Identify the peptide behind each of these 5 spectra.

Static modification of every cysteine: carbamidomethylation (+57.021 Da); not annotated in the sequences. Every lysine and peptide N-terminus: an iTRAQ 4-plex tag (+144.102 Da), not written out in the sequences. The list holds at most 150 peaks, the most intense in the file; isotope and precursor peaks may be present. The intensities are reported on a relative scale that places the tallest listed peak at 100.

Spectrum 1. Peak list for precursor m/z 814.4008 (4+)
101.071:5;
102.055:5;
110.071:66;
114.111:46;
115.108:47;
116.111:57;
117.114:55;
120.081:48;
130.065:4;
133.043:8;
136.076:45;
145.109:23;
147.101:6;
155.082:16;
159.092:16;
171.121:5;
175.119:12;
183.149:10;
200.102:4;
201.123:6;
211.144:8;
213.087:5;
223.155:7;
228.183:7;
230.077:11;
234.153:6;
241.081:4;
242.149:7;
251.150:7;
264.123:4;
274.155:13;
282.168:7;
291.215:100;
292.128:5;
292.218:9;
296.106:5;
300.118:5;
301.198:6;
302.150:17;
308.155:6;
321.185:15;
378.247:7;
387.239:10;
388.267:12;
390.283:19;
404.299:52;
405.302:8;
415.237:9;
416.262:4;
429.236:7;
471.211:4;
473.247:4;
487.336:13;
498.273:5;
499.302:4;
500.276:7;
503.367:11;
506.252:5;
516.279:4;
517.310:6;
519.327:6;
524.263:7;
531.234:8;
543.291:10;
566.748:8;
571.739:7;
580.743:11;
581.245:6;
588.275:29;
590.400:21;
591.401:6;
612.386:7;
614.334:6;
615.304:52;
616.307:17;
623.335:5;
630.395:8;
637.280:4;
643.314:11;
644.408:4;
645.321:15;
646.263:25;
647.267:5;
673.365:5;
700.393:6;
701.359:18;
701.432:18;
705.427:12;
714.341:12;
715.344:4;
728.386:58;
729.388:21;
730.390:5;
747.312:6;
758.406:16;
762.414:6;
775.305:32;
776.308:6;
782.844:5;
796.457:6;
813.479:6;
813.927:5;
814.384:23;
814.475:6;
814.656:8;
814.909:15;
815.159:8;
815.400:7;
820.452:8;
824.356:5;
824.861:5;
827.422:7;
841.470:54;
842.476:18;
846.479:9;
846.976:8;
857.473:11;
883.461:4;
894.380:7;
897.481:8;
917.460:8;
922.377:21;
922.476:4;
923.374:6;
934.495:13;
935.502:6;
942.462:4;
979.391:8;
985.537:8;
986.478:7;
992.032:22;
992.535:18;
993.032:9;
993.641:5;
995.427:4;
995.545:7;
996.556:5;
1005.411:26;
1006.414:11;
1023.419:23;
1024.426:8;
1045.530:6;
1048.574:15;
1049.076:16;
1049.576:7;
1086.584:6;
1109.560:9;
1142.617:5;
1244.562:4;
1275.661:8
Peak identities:
  291.215 y1 +K
  404.299 y2 +L
  503.367 y3 +V
  590.400 y4 +S
  705.427 y5 +D
  820.452 y6 +D
  934.495 y7 +N
  282.168 b1 +H
  429.236 b2 +F
  500.276 b3 +A
  615.304 b4 +D
  308.155 b4^2
  728.386 b5 +L
  841.470 b6 +L
  995.545 b8 +PG
  498.273 b8^2
  1142.617 b9 +F
  917.460 y7-17
  1045.530 y8-17
  883.461 b15-17^2
  700.393 a5
  813.479 a6
  155.082 int. PG
  183.149 int. LP-28
  200.102 int. QA
  211.144 int. LP
  230.077 int. ND
  242.149 int. LQ
  292.128 int. YQ
  302.150 int. PGF
  415.237 int. LPGF
  543.291 int. PGFLQ
  614.334 int. PGFLQA
  101.071 immonium Q
  110.071 immonium H
  120.081 immonium F
  133.043 immonium C(cam)
  136.076 immonium Y
  145.109 cleaved tag
  114.111 reporter ion
  115.108 reporter ion
  116.111 reporter ion
  117.114 reporter ion
  292.218 y1 13C
  405.302 y2 13C
  591.401 y4 13C
  616.307 b4 13C
  729.388 b5 13C
  730.390 b5 13C2
  814.475 a6 13C
  842.476 b6 13C
  935.502 y7 13C
  996.556 b8 13C
Suggested sequence: HFADLLPGFLQAVNDSCYQNDDSVLK - 0.90
Elemental formula: C139[13C]6H220N36[15N]2O45S; Mass error: -6.6 ppm; Backbone bonds with an ion: 15 of 25; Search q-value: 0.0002; Order not fixed by the main ion series: P7-G8, L10-Q19

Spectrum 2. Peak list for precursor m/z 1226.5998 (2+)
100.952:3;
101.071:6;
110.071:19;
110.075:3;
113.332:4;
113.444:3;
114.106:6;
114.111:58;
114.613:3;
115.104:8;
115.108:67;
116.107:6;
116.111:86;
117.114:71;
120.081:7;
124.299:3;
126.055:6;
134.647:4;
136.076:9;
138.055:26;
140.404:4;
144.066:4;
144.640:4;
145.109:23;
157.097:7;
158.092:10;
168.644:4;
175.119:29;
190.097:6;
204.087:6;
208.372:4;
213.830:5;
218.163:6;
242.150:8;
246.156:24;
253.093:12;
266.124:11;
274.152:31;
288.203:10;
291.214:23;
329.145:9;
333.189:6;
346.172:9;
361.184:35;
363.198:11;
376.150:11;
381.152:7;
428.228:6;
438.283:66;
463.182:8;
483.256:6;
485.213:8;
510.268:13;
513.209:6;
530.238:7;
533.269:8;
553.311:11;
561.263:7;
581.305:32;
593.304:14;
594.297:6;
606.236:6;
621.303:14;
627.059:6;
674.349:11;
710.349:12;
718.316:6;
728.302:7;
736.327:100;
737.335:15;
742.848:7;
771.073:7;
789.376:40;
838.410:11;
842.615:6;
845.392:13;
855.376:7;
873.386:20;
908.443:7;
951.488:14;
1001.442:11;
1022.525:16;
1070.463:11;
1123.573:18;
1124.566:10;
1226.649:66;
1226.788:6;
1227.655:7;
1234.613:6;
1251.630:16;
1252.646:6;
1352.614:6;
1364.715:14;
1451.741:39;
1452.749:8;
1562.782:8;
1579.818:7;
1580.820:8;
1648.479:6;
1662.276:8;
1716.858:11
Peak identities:
  175.119 y1 +R
  363.198 y3 +TS
  510.268 y4 +F
  581.305 y5 +A
  710.349 y6 +E
  838.410 y7 +Q
  951.488 y8 +L
  1022.525 y9 +A
  1123.573 y10 +T
  1251.630 y11 +Q
  1364.715 y12 +L
  1451.741 y13 +S
  1579.818 y14 +Q
  1716.858 y15 +H
  274.152 b1 +E
  361.184 b2 +S
  621.303 b4 +PY
  736.327 b5 +D
  873.386 b6 +H
  1001.442 b7 +Q
  158.092 y1-17
  346.172 y3-17
  1234.613 y11-17
  674.349 y12-17^2
  1562.782 y14-17
  718.316 b5-18
  855.376 b6-18
  1070.463 b8-18
  742.848 b12-17^2
  246.156 a1
  333.189 a2
  593.304 a4
  845.392 a6
  242.150 int. LQ
  253.093 int. DH
  266.124 int. HQ
  329.145 int. QEA
  376.150 int. PYD
  381.152 int. DHQ
  463.182 int. SPYD
  513.209 int. PYDH
  728.302 int. PYDHQS
  101.071 immonium Q
  110.071 immonium H
  120.081 immonium F
  136.076 immonium Y
  145.109 cleaved tag
  114.106 reporter ion
  114.111 reporter ion
  115.104 reporter ion
  115.108 reporter ion
  116.107 reporter ion
  116.111 reporter ion
  117.114 reporter ion
  737.335 b5 13C
  1452.749 y13 13C
  1580.820 y14 13C
Suggested sequence: ESPYDHQSLQTALQEAFTSR - 0.99
Elemental formula: C103[13C]3H162N29[15N]O37; Mass error: +2.5 ppm; Backbone bonds with an ion: 17 of 19; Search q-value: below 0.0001; Order not fixed by the main ion series: P3-Y4, T18-S19

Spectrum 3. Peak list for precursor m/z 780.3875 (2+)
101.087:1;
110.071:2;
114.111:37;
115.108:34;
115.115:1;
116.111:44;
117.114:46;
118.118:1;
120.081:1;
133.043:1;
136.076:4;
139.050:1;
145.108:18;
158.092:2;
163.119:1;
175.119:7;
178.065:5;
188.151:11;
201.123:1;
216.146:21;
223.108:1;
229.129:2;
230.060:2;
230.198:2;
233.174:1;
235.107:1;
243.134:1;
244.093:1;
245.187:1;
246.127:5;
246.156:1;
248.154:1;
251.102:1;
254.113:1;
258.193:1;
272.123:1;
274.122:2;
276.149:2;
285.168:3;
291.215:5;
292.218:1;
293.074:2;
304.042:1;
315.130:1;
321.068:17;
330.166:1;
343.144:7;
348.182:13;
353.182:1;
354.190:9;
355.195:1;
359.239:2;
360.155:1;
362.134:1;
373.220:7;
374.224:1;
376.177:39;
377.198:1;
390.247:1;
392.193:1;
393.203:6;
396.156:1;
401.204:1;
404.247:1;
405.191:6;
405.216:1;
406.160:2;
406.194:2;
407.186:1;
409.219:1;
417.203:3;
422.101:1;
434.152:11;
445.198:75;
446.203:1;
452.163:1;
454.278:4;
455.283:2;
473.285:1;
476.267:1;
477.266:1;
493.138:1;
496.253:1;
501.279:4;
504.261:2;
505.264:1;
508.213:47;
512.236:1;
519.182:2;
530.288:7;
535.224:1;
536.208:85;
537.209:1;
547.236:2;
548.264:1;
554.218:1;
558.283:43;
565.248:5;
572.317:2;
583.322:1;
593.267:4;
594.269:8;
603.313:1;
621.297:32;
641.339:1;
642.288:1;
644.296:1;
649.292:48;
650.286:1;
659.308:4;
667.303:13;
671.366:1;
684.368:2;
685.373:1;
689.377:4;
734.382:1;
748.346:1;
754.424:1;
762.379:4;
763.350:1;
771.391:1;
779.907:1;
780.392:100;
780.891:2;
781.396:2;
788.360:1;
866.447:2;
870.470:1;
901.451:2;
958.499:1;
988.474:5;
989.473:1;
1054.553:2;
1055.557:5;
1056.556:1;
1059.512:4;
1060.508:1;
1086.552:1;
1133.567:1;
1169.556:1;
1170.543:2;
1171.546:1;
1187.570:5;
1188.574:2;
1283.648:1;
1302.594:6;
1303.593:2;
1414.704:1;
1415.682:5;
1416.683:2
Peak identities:
  175.119 y1 +R
  246.156 y2 +A
  409.219 y3 +Y
  496.253 y4 +S
  659.308 y5 +Y
  788.360 y6 +E
  901.451 y7 +L
  988.474 y8 +S
  1059.512 y9 +A
  1187.570 y10 +Q
  1302.594 y11 +D
  258.193 b1 +I
  373.220 b2 +D
  501.279 b3 +Q
  572.317 b4 +A
  158.092 y1-17
  229.129 y2-17
  392.193 y3-17
  642.288 y5-17
  1169.556 y10-18
  1170.543 y10-17
  641.339 b5-18
  754.424 b6-18
  1133.567 b9-18
  230.198 a1
  473.285 a3
  771.391 precursor-18^2
  780.392 precursor^2
  136.076 immonium Y
  145.108 cleaved tag
  114.111 reporter ion
  115.108 reporter ion
  115.115 reporter ion
  116.111 reporter ion
  117.114 reporter ion
  118.118 reporter ion 13C
  374.224 b2 13C
  780.891 precursor^2 13C
  781.396 precursor^2 13C2
  989.473 y8 13C
  1060.508 y9 13C
  1171.546 y10-17 13C
  1188.574 y10 13C
  1303.593 y11 13C
Suggested sequence: IDQASLEYSYAR - 0.90
Elemental formula: C66[13C]3H106N17[15N]O23; Mass error: -9.3 ppm; Backbone bonds with an ion: 11 of 11; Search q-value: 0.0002; Order not fixed by the main ion series: none

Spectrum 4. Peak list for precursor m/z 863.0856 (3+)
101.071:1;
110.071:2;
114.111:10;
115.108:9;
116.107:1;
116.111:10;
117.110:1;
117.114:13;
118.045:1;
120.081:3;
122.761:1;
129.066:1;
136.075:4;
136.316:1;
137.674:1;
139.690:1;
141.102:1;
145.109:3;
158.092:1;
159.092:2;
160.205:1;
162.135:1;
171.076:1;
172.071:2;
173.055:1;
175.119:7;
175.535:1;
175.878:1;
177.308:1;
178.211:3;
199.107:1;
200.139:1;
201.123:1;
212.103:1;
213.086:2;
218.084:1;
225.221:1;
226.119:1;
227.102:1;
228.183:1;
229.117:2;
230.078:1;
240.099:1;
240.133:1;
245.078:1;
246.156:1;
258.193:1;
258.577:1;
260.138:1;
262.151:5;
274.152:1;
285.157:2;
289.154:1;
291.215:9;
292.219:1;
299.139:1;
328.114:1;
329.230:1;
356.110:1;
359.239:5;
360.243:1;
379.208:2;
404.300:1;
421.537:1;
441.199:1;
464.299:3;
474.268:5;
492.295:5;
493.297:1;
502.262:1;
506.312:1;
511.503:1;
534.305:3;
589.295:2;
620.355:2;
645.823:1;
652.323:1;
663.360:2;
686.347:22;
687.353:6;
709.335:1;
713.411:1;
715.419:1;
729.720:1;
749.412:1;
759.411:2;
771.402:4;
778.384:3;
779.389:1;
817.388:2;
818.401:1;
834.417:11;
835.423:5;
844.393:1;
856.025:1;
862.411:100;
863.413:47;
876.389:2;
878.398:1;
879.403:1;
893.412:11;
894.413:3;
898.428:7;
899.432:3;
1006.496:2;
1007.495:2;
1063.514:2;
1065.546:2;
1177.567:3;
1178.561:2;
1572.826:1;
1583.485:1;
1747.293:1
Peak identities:
  175.119 y1 +R
  246.156 y2 +A
  359.239 y3 +L
  474.268 y4 +D
  589.295 y5 +D
  686.347 y6 +P
  898.428 y8 +PD
  379.208 b2 +SF
  492.295 b3 +L
  663.360 b5 +GN
  778.384 b6 +D
  893.412 b7 +D
  1006.496 b8 +I
  1063.514 b9 +G
  1177.567 b10 +N
  158.092 y1-17
  441.199 y8-17^2
  876.389 b7-17
  464.299 a3
  172.071 int. GN
  173.055 int. DG
  201.123 int. DI-28
  213.086 int. PD
  229.117 int. DI
  230.078 int. ND
  285.157 int. LGN
  328.114 int. DPD
  101.071 immonium Q
  120.081 immonium F
  145.109 cleaved tag
  114.111 reporter ion
  115.108 reporter ion
  116.107 reporter ion
  116.111 reporter ion
  117.110 reporter ion
  117.114 reporter ion
  360.243 y3 13C
  493.297 b3 13C
  687.353 y6 13C
  779.389 b6 13C
  894.413 b7 13C
  899.432 y8 13C
  1007.495 b8 13C
  1178.561 b10 13C
Suggested sequence: SFLGNDDIGNLDGQVPDPDDLAR - 0.99
Elemental formula: C107[13C]3H171N30[15N]O41; Mass error: +1.2 ppm; Backbone bonds with an ion: 15 of 22; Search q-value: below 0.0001; Order not fixed by the main ion series: S1-F2, G4-N5, L11-V15, P16-D17

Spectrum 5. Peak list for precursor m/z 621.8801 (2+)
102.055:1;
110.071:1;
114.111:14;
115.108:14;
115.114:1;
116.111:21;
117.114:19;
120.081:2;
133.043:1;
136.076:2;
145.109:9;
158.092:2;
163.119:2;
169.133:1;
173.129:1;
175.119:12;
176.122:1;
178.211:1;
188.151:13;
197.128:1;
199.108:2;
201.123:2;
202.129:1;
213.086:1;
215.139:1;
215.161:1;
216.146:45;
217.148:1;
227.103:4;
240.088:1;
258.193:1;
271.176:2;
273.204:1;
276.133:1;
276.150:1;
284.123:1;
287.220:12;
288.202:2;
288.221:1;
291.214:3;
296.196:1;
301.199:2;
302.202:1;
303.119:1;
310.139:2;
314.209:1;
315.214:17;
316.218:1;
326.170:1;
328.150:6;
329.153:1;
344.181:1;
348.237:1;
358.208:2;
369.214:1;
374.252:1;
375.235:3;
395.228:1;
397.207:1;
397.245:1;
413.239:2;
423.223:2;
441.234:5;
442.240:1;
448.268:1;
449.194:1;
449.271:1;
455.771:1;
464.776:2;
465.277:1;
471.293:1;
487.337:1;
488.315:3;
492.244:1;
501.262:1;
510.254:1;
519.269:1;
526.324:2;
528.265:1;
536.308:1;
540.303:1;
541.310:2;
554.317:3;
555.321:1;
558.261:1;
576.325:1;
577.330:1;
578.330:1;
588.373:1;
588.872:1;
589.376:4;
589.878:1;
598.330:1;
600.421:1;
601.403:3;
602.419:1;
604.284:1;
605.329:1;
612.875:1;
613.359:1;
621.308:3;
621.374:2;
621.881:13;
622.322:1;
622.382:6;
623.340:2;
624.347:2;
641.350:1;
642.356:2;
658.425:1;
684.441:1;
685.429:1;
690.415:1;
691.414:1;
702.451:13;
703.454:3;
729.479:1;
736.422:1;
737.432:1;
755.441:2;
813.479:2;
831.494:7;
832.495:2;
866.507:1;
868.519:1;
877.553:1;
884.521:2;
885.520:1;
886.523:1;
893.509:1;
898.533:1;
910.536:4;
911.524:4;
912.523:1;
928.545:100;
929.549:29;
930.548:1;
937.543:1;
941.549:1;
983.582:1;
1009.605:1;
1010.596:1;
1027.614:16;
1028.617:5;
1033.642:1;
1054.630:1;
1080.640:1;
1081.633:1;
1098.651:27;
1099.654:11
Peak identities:
  175.119 y1 +R
  288.202 y2 +L
  375.235 y3 +S
  488.315 y4 +L
  601.403 y5 +L
  702.451 y6 +T
  831.494 y7 +E
  928.545 y8 +P
  464.776 y8^2
  1027.614 y9 +V
  216.146 b1 +A
  315.214 b2 +V
  541.310 b4 +PE
  642.356 b5 +T
  755.441 b6 +L
  868.519 b7 +L
  158.092 y1-17
  271.176 y2-17
  358.208 y3-17
  471.293 y4-17
  684.441 y6-18
  685.429 y6-17
  813.479 y7-18
  910.536 y8-18
  911.524 y8-17
  455.771 y8-18^2
  1009.605 y9-18
  1010.596 y9-17
  624.347 b5-18
  737.432 b6-18
  937.543 b8-18
  188.151 a1
  287.220 a2
  612.875 precursor-18^2
  621.881 precursor^2
  169.133 int. VP-28
  173.129 int. LS-28
  197.128 int. VP
  199.108 int. PE-28
  201.123 int. LS
  215.139 int. TL
  227.103 int. PE
  296.196 int. LLS-18
  310.139 int. PET-18
  314.209 int. LLS
  326.170 int. VPE
  328.150 int. PET
  344.181 int. ETL
  441.234 int. PETL
  554.317 int. PETLL
  641.350 int. PETLLS
  102.055 immonium E
  145.109 cleaved tag
  114.111 reporter ion
  115.108 reporter ion
  115.114 reporter ion
  116.111 reporter ion
  117.114 reporter ion
  176.122 y1 13C
  217.148 b1 13C
  288.221 a2 13C
  316.218 b2 13C
  329.153 int. PET 13C
  442.240 int. PETL 13C
  465.277 y8^2 13C
  555.321 int. PETLL 13C
  622.382 precursor^2 13C
  703.454 y6 13C
  832.495 y7 13C
  912.523 y8-17 13C
  929.549 y8 13C
  930.548 y8 13C2
  1028.617 y9 13C
Suggested sequence: AVPETLLSLR - 0.99
Elemental formula: C53[13C]3H99N14[15N]O16; Mass error: -0.7 ppm; Backbone bonds with an ion: 9 of 9; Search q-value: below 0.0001; Order not fixed by the main ion series: none

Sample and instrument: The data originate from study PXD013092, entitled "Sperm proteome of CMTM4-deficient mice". The biological source of the sample is Mus musculus. Recorded for this sample: material: sperm; itraq mix: Cmtm4 knockout and wild type. Enzymatic digestion was performed using trypsin. Acquired on Q Exactive.